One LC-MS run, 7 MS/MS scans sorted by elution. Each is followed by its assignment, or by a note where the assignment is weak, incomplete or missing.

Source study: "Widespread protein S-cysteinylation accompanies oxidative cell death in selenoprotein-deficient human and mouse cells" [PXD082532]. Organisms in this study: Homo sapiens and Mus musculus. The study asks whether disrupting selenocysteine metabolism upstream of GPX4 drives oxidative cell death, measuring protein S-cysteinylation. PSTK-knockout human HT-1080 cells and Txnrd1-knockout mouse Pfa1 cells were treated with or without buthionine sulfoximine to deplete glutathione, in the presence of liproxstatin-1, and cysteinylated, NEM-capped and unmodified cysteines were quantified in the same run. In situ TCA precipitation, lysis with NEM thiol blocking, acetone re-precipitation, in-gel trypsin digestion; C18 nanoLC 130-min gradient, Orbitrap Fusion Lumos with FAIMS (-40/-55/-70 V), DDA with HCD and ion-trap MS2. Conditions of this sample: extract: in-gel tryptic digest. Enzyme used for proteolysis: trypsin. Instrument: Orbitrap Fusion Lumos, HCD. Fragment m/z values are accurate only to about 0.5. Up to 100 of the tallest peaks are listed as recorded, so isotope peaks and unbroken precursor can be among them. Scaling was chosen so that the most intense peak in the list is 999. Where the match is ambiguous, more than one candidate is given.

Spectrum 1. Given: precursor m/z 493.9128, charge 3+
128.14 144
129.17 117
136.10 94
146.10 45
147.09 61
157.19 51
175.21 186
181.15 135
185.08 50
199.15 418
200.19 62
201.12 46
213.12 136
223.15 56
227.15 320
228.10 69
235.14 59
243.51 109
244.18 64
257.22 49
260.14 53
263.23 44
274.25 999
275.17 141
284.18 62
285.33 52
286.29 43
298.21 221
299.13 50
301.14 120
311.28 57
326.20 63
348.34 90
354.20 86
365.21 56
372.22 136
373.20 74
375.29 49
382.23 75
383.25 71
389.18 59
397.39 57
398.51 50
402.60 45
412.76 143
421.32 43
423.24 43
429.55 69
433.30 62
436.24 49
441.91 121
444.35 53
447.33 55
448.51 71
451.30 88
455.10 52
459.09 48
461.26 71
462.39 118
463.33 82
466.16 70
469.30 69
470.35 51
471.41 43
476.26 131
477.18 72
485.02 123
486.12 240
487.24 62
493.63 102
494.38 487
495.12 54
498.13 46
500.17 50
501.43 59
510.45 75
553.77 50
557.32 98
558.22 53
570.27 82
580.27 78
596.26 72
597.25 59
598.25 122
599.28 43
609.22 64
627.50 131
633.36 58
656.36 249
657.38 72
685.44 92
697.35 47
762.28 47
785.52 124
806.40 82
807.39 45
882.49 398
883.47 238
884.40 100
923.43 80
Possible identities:
1) [Delta:H(2)C(2)]-EAAYHPEVAPDVR - strong
Source protein: Talin-1 (TLN1, Q9Y490)
Observed mass: 1478.717 Da
Peak identities: y2 274.25, a2 199.15, y8 882.49, b2 227.15, y6 656.36, y8 isotope 883.47, b3 298.21, y1 175.21, a1 128.14, b7^2 412.76, y3-NH3 372.22, y11^2 627.50, y7 785.52, b5 598.25, y8^2 441.91, b8^2 462.39, y5 557.32, imm. Y 136.10, b6^2 348.34, a5 570.27, b7-H2O 806.40, b8 923.43, b5-H2O 580.27, y6 isotope 657.38, b4 461.26, y4-NH3 469.30, y1-H2O 157.19, y2-NH3 257.22, b7-H2O isotope 807.39, b5 isotope 599.28

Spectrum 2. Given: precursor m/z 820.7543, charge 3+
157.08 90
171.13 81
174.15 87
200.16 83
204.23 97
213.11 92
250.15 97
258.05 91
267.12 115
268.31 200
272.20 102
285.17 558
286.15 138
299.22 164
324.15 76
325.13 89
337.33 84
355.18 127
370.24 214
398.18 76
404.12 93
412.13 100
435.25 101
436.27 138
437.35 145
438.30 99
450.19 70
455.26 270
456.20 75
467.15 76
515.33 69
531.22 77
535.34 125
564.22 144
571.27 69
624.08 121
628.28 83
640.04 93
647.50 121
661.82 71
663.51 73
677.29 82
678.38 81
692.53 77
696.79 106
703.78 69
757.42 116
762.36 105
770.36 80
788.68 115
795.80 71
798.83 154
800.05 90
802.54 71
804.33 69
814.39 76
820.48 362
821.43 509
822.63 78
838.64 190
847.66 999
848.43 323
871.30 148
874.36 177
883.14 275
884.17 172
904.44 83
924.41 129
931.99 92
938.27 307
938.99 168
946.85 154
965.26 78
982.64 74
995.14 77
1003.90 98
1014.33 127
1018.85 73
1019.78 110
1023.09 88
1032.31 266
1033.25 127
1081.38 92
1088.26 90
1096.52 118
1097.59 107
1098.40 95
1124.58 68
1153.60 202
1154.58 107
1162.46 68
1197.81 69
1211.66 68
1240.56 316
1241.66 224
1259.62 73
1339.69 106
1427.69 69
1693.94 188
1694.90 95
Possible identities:
1) [Acetyl]-GGQIGLQAPGLSVSGPQGHLESGSGK - strong
Source protein: Neuroblast differentiation-associated protein AHNAK (AHNAK, Q09666)
Observed mass: 2459.241 Da
Peak identities: y18^2 847.66, b3 285.17, y13 1240.56, y20-H2O^2 938.27, y19^2 883.14, b5 455.26, y22^2 1032.31, y13 isotope 1241.66, a4 370.24, y12 1153.60, y18-H2O^2 838.64, y18 1693.94, y17^2 798.83, y9 871.30, y6 564.22, y9^2 436.27, y11 1096.52, b3-H2O 267.12, y12 isotope 1154.58, y14 1339.69, y5 435.25, y21^2 1003.90, y2 204.23, y18 isotope 1694.90, b2 157.08, b10-NH3 904.44, y7 677.29, y16^2 770.36, b4 398.18, y8 814.39, b5 isotope 456.20, b17^2 795.80

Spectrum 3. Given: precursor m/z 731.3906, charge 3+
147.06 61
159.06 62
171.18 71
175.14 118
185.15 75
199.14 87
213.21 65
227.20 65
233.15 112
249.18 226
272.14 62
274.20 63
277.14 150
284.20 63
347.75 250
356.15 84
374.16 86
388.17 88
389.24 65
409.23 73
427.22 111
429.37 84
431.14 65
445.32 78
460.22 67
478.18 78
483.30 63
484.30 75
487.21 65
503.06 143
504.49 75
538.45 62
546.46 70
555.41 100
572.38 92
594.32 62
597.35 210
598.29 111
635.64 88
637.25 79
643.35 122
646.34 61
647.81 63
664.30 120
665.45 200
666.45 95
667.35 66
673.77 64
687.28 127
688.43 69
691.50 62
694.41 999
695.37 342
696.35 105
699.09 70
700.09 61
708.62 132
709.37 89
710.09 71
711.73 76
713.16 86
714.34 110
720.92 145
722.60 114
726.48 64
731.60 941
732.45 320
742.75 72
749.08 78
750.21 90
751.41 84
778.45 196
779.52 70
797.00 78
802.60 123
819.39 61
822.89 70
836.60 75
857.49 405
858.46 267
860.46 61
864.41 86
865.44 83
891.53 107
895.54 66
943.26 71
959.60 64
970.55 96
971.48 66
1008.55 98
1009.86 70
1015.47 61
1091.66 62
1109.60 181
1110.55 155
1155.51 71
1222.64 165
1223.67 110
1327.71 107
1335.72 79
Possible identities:
1) [Acetyl]-EDSAPSKPVVGIIYPPPEVR - moderate
Observed mass: 2191.150 Da
Peak identities: y6 694.41, y7 857.49, y6 isotope 695.37, y7 isotope 858.46, y6^2 347.75, y5 597.35, b11 1109.60, b12 1222.64, b11 isotope 1110.55, y1 175.14, b4-H2O 427.22, b12 isotope 1223.67, b11^2 555.41, y8 970.55, b14^2 750.21, b3 374.16, b3-H2O 356.15, y7^2 429.37, b13 1335.72, b4 445.32, b17^2 895.54, y8 isotope 971.48, y4-NH3 483.30, y2 274.20

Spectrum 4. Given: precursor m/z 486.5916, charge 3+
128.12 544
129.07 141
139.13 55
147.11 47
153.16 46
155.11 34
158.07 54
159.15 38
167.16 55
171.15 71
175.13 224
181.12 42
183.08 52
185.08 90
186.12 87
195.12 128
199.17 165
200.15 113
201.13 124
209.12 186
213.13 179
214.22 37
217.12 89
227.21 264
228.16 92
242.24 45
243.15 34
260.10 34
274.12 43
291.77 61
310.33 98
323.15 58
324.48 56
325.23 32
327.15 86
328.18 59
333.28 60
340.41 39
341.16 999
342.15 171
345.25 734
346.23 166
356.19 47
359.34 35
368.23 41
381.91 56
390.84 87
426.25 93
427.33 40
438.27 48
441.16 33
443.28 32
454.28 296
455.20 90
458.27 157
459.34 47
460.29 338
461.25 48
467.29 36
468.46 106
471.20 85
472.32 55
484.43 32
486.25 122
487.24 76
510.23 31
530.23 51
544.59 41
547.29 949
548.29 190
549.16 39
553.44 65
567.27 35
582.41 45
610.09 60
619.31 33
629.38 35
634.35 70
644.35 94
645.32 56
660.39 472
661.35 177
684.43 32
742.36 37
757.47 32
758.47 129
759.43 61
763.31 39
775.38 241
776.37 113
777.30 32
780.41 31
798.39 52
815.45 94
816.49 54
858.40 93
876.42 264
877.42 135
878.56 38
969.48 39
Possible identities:
1) [Acetyl]-IANLQTDLSDGLR - strong
Observed mass: 1456.753 Da
Peak identities: b3 341.16, y5 547.29, y3 345.25, a1 128.12, y6 660.39, y4 460.29, b4 454.28, y8 876.42, b2 227.21, y7 775.38, y1 175.13, y5 isotope 548.29, b2-H2O 209.12, y6 isotope 661.35, a2 199.17, y8 isotope 877.42, y7 isotope 776.37, y8-H2O 858.40, a4 426.25, b4 isotope 455.20, b7-H2O^2 390.84, b3-H2O 323.15, y1-NH3 158.07, b7 798.39, y5-NH3 530.23, y4 isotope 461.25, b5 582.41, y4-NH3 443.28, b7-H2O 780.41

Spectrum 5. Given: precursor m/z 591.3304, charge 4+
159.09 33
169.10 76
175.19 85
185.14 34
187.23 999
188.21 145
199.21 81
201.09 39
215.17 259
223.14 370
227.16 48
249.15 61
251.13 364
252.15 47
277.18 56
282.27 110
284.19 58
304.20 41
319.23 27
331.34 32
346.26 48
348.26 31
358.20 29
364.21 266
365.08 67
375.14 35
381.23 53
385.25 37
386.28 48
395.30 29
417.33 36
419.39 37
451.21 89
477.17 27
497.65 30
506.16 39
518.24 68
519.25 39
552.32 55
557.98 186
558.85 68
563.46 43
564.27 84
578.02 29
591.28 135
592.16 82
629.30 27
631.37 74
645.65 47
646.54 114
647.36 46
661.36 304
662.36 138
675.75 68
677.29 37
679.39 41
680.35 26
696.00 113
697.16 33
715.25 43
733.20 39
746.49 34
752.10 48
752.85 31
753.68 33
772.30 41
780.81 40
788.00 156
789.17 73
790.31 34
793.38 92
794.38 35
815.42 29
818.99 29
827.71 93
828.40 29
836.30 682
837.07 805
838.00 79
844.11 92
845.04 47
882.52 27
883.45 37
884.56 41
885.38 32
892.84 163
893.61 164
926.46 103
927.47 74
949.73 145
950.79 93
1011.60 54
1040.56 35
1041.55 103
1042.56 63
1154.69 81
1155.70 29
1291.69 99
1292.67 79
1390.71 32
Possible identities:
1) TLSYLLPAIVHIN[Deamidated]HQPFLER - strong
2) TLSYLLPAIVHINHQ[Deamidated]PFLER - very weak
Observed mass: 2361.292 Da
Peak identities for the leading candidate: a2 187.23, y14^2 836.30, y5 661.36, b2 215.17, y14^3 557.98, y15^2 892.84, y16^2 949.73, y5 isotope 662.36, y10^2 646.54, y11^2 696.00, y7 926.46, y8 1041.55, y10 1291.69, y1 175.19, y4 564.27, y9 1154.69, y10 isotope 1292.67, y7 isotope 927.47, y8 isotope 1042.56, b3-H2O 284.19, y2 304.20, y3 417.33, y11 1390.71, y9 isotope 1155.70

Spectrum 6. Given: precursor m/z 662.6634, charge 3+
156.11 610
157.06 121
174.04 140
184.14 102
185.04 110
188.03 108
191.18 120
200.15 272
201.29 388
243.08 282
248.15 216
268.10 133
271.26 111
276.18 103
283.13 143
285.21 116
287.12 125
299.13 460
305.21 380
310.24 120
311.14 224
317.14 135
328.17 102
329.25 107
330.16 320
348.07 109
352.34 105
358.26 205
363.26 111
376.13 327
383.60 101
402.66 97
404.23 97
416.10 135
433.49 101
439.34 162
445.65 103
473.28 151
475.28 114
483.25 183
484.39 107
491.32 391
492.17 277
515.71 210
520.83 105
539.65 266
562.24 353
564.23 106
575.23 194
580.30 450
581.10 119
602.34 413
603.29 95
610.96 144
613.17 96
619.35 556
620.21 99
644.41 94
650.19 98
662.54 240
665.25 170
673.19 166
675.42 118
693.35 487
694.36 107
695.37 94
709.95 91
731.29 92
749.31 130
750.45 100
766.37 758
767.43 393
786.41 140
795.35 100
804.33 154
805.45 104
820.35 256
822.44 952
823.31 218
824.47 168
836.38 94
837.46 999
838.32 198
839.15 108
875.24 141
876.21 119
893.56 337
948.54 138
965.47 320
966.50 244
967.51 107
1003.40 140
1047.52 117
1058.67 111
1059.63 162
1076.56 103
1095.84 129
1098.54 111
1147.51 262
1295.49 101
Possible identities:
1) [Acetyl]-WFGFLEAQQAFQSVGTK - strong
Source protein: Bifunctional glutamate/proline--tRNA ligase (EPRS1, P07814)
Observed mass: 1984.968 Da
Peak identities: y8 837.46, b6 822.44, y7 766.37, y6 619.35, b5 693.35, b4 580.30, y7 isotope 767.43, y5 491.32, y3 305.21, b4-H2O 562.24, b7 893.56, b2 376.13, y9 965.47, y9 isotope 966.50, b6 isotope 823.31, y2 248.15, y8 isotope 838.32, b9^2 575.23, y9^2 483.25, b6-H2O 804.33, y5-H2O 473.28, b10^2 610.96, b11-H2O^2 or b5-H2O 675.42, b5 isotope 694.36, y6 isotope 620.21, y4 404.23

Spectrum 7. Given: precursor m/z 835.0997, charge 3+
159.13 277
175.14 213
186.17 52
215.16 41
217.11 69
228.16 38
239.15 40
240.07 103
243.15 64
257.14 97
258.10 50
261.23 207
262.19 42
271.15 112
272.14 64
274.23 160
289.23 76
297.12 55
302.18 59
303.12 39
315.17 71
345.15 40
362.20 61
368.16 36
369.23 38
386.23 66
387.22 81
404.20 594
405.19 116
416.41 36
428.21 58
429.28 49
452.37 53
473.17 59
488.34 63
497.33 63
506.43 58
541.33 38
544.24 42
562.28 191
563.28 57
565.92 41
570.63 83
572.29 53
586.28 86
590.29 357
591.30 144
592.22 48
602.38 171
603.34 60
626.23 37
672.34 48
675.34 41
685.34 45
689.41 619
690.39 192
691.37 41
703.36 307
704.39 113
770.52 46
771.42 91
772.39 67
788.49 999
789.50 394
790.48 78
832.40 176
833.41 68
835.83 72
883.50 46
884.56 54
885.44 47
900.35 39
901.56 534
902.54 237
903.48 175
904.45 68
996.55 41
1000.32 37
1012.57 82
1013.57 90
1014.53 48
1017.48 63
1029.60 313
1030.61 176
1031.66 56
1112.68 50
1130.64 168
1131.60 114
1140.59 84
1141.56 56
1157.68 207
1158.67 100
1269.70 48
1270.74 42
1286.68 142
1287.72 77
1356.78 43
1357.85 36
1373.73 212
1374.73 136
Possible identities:
1) [Acetyl]-VFDWIEANLSEQQIVSNTLVR - strong
Source protein: Eukaryotic translation initiation factor 4 gamma 1 (EIF4G1, Q04637)
Observed mass: 2502.277 Da
Peak identities: y7 788.49, y6 689.41, b3 404.20, y8 901.56, y7 isotope 789.50, b4 590.29, y9 1029.60, b5 703.36, imm. W 159.13, y8 isotope 902.54, y1 175.14, y12 1373.73, a2 261.23, y10 1157.68, y6 isotope 690.39, a4 562.28, b6 832.40, y9 isotope 1030.61, y5 602.38, b9 1130.64, y2 274.23, b4 isotope 591.30, y11 1286.68, y12 isotope 1374.73, b3 isotope 405.19, b9 isotope 1131.60, b5 isotope 704.39, b2-H2O 271.15, y10 isotope 1158.67, y2-NH3 257.14, y7-NH3 771.42, y9-NH3 1012.57, y3 387.22, y11 isotope 1287.72, b2 289.23, b6 isotope 833.41, b3-H2O 386.23, y4 488.34, b8 1017.48, y5 isotope 603.34, y8-NH3 884.56, b4-H2O 572.29, y6-NH3 672.34, y11-NH3 1269.70, y7-H2O 770.52, b5-H2O 685.34, y11-NH3 isotope 1270.74, y3-H2O 369.23